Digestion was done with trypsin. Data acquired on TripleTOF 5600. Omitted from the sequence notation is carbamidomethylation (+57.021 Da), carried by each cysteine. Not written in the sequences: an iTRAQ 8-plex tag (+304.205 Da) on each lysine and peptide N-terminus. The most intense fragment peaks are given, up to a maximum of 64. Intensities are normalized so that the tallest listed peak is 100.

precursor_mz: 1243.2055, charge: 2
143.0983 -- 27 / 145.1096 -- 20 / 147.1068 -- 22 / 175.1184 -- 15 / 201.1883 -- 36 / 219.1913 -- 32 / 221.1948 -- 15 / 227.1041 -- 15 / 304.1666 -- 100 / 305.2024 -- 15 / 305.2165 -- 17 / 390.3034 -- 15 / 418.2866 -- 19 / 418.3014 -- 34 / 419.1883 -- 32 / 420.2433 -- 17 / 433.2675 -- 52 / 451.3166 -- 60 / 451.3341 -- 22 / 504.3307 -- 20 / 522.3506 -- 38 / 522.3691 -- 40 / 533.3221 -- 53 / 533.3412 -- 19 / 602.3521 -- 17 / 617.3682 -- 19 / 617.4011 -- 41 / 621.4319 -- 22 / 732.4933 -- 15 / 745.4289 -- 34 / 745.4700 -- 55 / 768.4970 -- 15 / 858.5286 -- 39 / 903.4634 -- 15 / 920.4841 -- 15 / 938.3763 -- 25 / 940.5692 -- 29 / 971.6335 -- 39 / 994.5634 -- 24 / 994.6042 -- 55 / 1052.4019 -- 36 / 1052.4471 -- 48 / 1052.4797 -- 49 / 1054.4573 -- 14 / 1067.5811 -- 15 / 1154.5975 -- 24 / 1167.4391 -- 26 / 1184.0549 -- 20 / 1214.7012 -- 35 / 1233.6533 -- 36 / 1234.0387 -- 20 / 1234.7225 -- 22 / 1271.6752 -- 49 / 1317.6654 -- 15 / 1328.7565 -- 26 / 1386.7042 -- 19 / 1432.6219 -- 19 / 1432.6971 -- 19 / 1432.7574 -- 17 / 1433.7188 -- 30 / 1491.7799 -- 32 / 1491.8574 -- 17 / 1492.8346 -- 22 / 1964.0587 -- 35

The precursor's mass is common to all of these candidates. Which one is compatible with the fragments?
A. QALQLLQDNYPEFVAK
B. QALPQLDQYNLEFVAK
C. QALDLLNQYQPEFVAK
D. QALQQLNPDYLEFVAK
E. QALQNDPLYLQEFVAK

Choice A, QALQLLQDNYPEFVAK. Matching the b and y ions to the spectrum gives 14 for A, 7 for B, 8 for C, 7 for D and 7 for E.

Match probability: 99%
Ions assigned:
y1 451.3166
y6 994.6042
b1 433.2675
y8 1271.6752
b3 617.4011
b6 971.6335
b5 858.5286
y2 522.3506
b14 1964.0587
b8 1214.7012
b9 1328.7565
y3 621.4319
y9 1386.7042
y4 768.4970